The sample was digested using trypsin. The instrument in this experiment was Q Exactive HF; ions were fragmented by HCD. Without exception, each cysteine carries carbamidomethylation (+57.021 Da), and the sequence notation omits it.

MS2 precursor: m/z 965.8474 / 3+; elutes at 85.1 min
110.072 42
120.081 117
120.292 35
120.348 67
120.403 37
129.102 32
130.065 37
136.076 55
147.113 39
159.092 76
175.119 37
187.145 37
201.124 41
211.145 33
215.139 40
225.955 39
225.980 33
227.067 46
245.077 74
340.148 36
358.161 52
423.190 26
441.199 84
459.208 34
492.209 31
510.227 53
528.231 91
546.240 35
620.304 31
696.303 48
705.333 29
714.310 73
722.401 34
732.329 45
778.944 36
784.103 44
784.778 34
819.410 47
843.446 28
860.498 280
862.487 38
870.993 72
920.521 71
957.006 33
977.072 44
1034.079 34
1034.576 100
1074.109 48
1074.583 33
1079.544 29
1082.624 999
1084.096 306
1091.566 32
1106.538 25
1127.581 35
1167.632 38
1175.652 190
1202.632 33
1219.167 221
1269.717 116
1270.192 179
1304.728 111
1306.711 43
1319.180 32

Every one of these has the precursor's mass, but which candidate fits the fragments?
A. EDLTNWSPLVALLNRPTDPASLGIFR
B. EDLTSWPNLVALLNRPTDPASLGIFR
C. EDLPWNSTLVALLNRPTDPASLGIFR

B; EDLTSWPNLVALLNRPTDPASLGIFR.

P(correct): 0.99
Peak annotations: 1082.624 (y20 2+), 860.498 (y8), 1219.167 (y22 2+), 1175.652 (y21 2+), 120.081 (imm. F), 1269.717 (y23 2+), 528.231 (b5-H2O), 441.199 (b4-H2O), 159.092 (imm. W), 245.077 (b2), 714.310 (b6-H2O), 870.993 (y16 2+), 920.521 (y17 2+), 358.161 (b3), 1074.109 (y20-NH3 2+), 227.067 (b2-H2O), 732.329 (b6), 977.072 (y18 2+), 201.124 (int SL), 215.139 (int LT), 862.487 (y16-NH3 2+), 187.145 (int LT-CO), 175.119 (y1), 778.944 (y14 2+), 340.148 (b3-H2O), 546.240 (b5), 1034.079 (y19 2+), 722.401 (y13 2+), 459.208 (b4), 1202.632 (b22 2+)